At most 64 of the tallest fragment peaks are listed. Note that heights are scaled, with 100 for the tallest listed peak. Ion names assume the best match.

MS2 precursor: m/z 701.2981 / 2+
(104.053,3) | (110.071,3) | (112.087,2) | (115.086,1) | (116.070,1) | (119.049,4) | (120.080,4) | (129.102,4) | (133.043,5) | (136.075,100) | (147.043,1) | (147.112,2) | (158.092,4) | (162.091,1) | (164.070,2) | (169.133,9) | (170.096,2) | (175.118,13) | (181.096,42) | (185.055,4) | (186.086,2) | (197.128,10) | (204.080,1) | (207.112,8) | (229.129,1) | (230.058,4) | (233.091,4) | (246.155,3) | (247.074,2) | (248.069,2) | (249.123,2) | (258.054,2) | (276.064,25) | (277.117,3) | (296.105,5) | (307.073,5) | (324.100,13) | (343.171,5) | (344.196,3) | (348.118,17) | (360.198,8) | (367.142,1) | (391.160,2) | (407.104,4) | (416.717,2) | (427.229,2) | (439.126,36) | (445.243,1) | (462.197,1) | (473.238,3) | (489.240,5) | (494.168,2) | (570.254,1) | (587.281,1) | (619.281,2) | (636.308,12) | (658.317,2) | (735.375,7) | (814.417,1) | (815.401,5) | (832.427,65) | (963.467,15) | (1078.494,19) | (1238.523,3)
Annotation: 104.053 Imm-M | 112.087 Imm-R-NH3 | 120.080 Imm-F | 133.043 Imm-C(cam) | 136.075 Imm-Y | 158.092 y(1)-NH3 | 169.133 int(PV-CO) | 175.118 y(1) | 186.086 int(NA) | 197.128 int(PV) | 229.129 y(2)-NH3 | 246.155 y(2) | 247.074 int(DM) | 248.069 int(C[Carbamidomethyl]D-CO) | 249.123 int(FE-CO) | 276.064 int(C[Carbamidomethyl]D) | 277.117 int(FE) | 296.105 a(2) | 324.100 b(2) | 343.171 y(3)-NH3 | 344.196 int(PVF) | 360.198 y(3) | 391.160 int(FEN) | 407.104 int(C[Carbamidomethyl]DM) | 416.717 y(7) 2+ | 439.126 b(3) | 462.197 int(FENA) | 473.238 int(PVFE) | 489.240 y(4) | 587.281 int(PVFEN) | 619.281 y(5)-NH3 | 636.308 y(5) | 658.317 int(PVFENA) | 735.375 y(6) | 814.417 y(7)-H2O | 815.401 y(7)-NH3 | 832.427 y(7) | 963.467 y(8) | 1078.494 y(9) | 1238.523 y(10)
Possible sequences:
1) YC[Carbamidomethyl]DMPVFENAR (confidence 0.99)
Chemical formula: C60H88N16O19S2; Error: -2.6 ppm; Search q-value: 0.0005; Protein: Complement factor H (CFH, F7E3H8); Measured neutral mass: 1400.582 Da; Order not fixed by the main ion series: none

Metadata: The origin of the sample is Equus caballus. Sample details: material: synovial fluid; extract: ProteoMiner depleted. The sample was digested using trypsin. Instrument of acquisition: Q Exactive.